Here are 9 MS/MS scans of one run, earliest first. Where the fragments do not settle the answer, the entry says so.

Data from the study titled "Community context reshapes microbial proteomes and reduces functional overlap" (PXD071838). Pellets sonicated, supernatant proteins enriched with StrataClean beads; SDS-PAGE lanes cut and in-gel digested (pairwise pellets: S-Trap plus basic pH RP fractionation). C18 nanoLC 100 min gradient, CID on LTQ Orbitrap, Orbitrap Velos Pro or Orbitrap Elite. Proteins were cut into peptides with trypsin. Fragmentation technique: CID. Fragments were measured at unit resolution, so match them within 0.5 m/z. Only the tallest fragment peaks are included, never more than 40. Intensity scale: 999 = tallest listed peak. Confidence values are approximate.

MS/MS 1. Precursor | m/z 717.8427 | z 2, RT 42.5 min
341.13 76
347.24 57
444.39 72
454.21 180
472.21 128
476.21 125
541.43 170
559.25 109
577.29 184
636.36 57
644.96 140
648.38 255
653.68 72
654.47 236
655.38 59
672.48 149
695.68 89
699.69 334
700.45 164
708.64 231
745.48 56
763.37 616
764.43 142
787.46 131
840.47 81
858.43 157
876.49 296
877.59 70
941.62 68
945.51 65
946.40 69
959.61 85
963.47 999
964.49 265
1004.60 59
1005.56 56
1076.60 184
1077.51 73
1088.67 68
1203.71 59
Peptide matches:
1. GATEISLDATEDGR (prob. 90%)
Modified residues: none; Elemental formula: C57H95N17O26; Theoretical neutral mass: 1433.6634 Da; Taxon: Butyrivibrio fibrisolvens; Neutral mass: 1433.671 Da; Stretches of unproven order: G1-E4, G13-R14
Annotation:
ion	m/z
y3	347.24
y4	476.21
y5	577.29
y6	648.38
y7	763.37
y8	876.49
y9	963.47
y10	1076.60
b5	472.21
b7	672.48
b8	787.46
b9	858.43
b10	959.61
b11	1088.67
b12	1203.71
y7-H2O	745.48
y9-H2O	945.51
y9-NH3	946.40
y12-H2O++	644.96
b4-H2O	341.13
b5-H2O	454.21
b6-H2O	541.43
b9-H2O	840.47
b10-H2O	941.62
a5	444.39
b6 or y5-H2O	559.25
precursor-H2O++	708.64
y7 M+1	764.43
y8 M+1	877.59
y9 M+1	964.49
y10 M+1	1077.51

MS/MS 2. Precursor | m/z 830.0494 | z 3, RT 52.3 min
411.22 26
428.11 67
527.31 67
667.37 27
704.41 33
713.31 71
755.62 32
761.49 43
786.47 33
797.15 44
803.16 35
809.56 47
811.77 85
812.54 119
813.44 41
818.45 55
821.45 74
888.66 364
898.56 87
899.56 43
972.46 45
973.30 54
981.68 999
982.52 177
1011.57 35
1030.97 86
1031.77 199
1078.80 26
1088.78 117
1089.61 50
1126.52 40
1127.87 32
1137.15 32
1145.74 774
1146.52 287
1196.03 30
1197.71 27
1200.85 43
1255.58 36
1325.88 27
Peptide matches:
1. VVNDVWTGSAGGHFEENELNDAK (prob. 90%)
Modified residues: none; Elemental formula: C107H158N30O39; Theoretical neutral mass: 2487.1302 Da; Taxon: Butyrivibrio fibrisolvens; Neutral mass: 2487.126 Da; Stretches of unproven order: T7-G8, S9-E16, N17-K23
Annotation:
ion	m/z
y7	803.16
y15++	809.56
y17++	888.66
y18++	981.68
y19++	1030.97
y20++	1088.78
y21++	1145.74
b4	428.11
b5	527.31
b6	713.31
y18-H2O++	972.46
b4-NH3	411.22
b10-H2O	1011.57
b12-NH3	1126.52

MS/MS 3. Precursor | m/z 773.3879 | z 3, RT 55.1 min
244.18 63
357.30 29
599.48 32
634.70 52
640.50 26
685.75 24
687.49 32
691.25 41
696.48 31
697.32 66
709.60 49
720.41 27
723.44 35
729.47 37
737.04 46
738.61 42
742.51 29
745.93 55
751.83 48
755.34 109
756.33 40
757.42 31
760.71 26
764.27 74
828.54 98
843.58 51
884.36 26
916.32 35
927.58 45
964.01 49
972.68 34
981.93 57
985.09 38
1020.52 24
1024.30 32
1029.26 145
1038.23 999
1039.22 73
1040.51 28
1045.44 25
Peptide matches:
1. GTKLDEAQAAGADYVGGDELIPK (prob. 90%)
Modified residues: none; Elemental formula: C100H160N26O37; Theoretical neutral mass: 2317.1438 Da; Taxon: Butyrivibrio fibrisolvens; Neutral mass: 2317.142 Da; Stretches of unproven order: G1-Q8, A9-Y14, G16-D18, E19-L20, P22-K23
Annotation:
ion	m/z
y2	244.18
y3	357.30
y5	599.48
y8	828.54
y9	927.58
y15++	738.61
b8	843.58
b15++	745.93
b21++	1038.23
b21-H2O++	1029.26

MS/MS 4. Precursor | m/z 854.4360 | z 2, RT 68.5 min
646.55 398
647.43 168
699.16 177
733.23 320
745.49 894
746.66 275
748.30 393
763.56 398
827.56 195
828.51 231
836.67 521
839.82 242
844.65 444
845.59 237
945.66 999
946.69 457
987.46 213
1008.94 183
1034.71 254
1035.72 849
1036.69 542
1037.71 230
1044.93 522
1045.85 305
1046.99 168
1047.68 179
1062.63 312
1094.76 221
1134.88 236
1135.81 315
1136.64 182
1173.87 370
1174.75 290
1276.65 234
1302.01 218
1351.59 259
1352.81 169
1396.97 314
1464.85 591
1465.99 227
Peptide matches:
1. DQYGAEVTVVTMGLPK (prob. 99%)
Modified residues: none; Elemental formula: C75H122N18O25S; Theoretical neutral mass: 1706.8549 Da; Taxon: Butyrivibrio fibrisolvens; Neutral mass: 1706.857 Da; Stretches of unproven order: D1-Q2, G4-A5, T11-G13, L14-K16
Annotation:
ion	m/z
y6	646.55
y7	745.49
y8	844.65
y9	945.66
y10	1044.93
y11	1173.87
y13	1302.01
y14++	733.23
b7	763.56
b10	1062.63
b13	1351.59
y8-NH3	827.56
b12-H2O	1276.65
a10	1034.71
y14 or b14	1464.85
y7 M+1	746.66
y9 M+1	946.69
y10 M+1	1045.85
y11 M+1	1174.75

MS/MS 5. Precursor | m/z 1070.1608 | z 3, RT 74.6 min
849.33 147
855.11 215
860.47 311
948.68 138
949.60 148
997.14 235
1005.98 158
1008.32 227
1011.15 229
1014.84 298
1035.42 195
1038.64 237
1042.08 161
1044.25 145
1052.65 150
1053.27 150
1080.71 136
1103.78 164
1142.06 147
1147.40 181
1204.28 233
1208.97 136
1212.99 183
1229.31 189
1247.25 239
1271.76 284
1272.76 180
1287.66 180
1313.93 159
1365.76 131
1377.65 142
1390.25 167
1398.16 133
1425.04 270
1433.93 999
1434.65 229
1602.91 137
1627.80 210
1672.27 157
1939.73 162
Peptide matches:
1. AFEGTDFAQLDGM(ox)LDGPSAAAISETDPAAPAR (prob. 60%)
Neutral mass: 3207.461 Da
Annotation:
ion	m/z
y18++	849.33
b10	1080.71
b15	1627.80
b19	1939.73
b20++	1005.98
b28++	1398.16
b29++	1433.93
b9-H2O	949.60
b20-H2O++	997.14
a10	1052.65

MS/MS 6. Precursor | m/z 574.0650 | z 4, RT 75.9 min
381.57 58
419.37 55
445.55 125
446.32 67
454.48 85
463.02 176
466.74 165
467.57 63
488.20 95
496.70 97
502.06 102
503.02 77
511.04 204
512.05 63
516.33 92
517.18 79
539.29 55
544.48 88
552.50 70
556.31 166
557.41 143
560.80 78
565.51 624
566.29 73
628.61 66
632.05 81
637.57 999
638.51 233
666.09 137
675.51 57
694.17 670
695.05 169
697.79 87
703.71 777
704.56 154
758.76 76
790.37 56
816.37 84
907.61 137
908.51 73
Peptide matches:
1. GQLHLNDEIEIVGIKEETKK (prob. 90%)
Modified residues: none; Elemental formula: C100H169N27O34; Theoretical neutral mass: 2292.2325 Da; Taxon: Butyrivibrio fibrisolvens; Neutral mass: 2292.231 Da; Stretches of unproven order: G1-Q2, H4-N6, E10-I11, G13-K20
Annotation:
ion	m/z
y8++	466.74
y9++	516.33
y11++	637.57
y12++	694.17
y12+++	463.02
y13++	758.76
y14++	816.37
y14+++	544.48
y17+++	666.09
y18+++	703.71
b8	907.61
b8++	454.48
b9++	511.04
b11++	632.05
y4-NH3	488.20
b8 M+1	908.51

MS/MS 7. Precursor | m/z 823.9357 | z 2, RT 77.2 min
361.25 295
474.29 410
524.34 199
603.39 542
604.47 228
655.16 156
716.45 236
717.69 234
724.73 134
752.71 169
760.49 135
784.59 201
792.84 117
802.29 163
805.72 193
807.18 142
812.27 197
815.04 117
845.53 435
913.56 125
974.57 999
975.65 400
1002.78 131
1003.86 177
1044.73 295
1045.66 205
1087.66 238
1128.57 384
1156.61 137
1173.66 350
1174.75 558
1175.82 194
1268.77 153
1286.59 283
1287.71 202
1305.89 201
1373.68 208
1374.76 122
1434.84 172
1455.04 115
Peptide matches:
1. VLEMSIEELELSVR (prob. 99%)
Modified residues: none; Elemental formula: C71H123N17O25S; Theoretical neutral mass: 1645.8597 Da; Taxon: Butyrivibrio fibrisolvens; Neutral mass: 1645.857 Da; Stretches of unproven order: V1-L2, E3-M4, V13-R14
Annotation:
ion	m/z
y3	361.25
y4	474.29
y5	603.39
y6	716.45
y7	845.53
y8	974.57
y9	1087.66
y10	1174.75
y12	1434.84
b10	1173.66
b11	1286.59
b12	1373.68
b8-H2O	913.56
b11-H2O	1268.77
y10-H2O or b10-NH3	1156.61
precursor-H2O++	815.04
y5 M+1	604.47
y8 M+1	975.65
y10 M+1	1175.82
b12 M+1	1374.76

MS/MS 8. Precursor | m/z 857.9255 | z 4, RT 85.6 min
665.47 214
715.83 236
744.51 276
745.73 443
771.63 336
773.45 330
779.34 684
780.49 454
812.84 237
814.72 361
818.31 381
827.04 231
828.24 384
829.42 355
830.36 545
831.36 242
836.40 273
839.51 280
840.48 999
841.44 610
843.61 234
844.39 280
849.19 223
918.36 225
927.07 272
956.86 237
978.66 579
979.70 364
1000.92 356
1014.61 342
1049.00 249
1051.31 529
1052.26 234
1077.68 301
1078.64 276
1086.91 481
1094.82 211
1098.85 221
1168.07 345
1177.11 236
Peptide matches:
1. LIMNSDAVSYYATFDNYQVGVVQANYIIEK (prob. 90%)
Modified residues: none; Elemental formula: C156H234N36O49S; Theoretical neutral mass: 3427.6646 Da; Taxon: Butyrivibrio fibrisolvens; Neutral mass: 3427.673 Da; Stretches of unproven order: L1-V8, S9-Y10, D15-Q18, G20-V21, Q23-A24, Y26-K30
Annotation:
ion	m/z
y5	665.47
y6	779.34
y8	978.66
y9	1077.68
y16++	927.07
y17++	1000.92
y18++	1051.31
y19++	1086.91
y20++	1168.07
b8	844.39
b18++	1049.00
b19++	1098.85
y8 M+1	979.70

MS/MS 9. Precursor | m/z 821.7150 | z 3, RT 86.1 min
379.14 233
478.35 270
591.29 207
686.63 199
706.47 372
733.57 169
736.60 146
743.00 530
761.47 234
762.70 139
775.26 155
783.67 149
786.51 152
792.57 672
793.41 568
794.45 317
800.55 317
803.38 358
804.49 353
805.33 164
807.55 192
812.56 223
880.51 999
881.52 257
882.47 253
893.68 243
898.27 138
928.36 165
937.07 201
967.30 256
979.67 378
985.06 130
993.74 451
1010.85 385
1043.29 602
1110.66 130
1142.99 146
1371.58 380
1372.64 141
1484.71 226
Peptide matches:
1. AAATESFGYNTEEIVSSDIVGM(ox)R (prob. 99%)
Modified residues: oxidation on M22; Elemental formula: C104H163N27O40S; Theoretical neutral mass: 2462.1271 Da; Taxon: Butyrivibrio fibrisolvens; Neutral mass: 2462.123 Da; Stretches of unproven order: A1-E5, G8-Y9, N10-E13, G21-R23
Annotation:
ion	m/z
y3	379.14
y4	478.35
y5	591.29
y6	706.47
y8	880.51
y9	979.67
y16++	893.68
y17++	967.30
y18++	1010.85
b9	898.27
b13	1371.58
b13++	686.63
b14	1484.71
b14++	743.00
b15++	792.57
b18++	937.07
b19++	993.74
b20++	1043.29
y14++ or b15-H2O++	783.67
y8 M+1	881.52
b13 M+1	1372.64